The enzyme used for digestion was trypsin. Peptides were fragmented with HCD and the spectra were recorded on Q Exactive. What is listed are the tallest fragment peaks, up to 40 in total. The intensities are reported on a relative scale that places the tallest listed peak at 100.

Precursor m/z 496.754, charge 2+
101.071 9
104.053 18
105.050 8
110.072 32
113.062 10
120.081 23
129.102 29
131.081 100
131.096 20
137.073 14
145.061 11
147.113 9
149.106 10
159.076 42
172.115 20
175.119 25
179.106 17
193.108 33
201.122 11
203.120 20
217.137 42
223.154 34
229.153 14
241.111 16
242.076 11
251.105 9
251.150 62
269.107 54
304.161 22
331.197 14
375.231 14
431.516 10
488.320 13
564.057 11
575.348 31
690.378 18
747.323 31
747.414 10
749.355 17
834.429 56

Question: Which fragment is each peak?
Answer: 131.081 a2; 834.429 y8; 159.076 b2; 575.348 y5; 175.119 y1; 690.378 y6; 375.231 y3; 488.320 y4

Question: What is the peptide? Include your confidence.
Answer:
1. SASGDSITVR, probability 99%

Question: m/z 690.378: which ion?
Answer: m/z 690.378, ion y6, the last 6 residues (DSITVR), charge 1+.

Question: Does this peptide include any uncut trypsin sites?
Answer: Missed cleavages: none.